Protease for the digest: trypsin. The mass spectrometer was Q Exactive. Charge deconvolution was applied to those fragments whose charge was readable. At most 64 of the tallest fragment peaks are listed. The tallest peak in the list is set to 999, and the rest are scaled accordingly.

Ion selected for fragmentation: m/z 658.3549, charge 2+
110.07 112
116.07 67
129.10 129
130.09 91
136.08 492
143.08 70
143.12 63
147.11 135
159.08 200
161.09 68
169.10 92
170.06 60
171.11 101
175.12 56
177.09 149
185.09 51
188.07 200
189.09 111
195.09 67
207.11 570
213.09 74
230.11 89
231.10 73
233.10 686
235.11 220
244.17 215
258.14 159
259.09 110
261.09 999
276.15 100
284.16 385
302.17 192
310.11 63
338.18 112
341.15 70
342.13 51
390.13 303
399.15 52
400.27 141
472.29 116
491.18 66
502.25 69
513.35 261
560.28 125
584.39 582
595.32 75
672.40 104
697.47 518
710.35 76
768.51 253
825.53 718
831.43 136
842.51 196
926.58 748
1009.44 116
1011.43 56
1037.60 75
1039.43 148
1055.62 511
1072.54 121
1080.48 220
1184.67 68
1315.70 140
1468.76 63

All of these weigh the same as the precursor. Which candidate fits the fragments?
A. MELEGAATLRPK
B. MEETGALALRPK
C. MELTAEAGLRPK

Pick B, MEETGALALRPK. b and y ions that find a matching peak: 8 for A, 15 for B and 8 for C.

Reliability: 0.99
Fragment matches:
mz,ion
261.09,b2
926.58,y9
825.53,y8
233.10,a2
584.39,y5
697.47,y6
1055.62,y10
390.13,b3
513.35,y4
768.51,y7
244.17,y2
159.08,internal TG
400.27,y3
1315.70,precursor
147.11,y1
129.10,y1-H2O
1072.54,b10
259.09,internal EE
130.09,y1-NH3
230.11,internal TGA
1037.60,y10-H2O
213.09,internal ET-H2O
231.10,internal ET
1184.67,y11
491.18,b4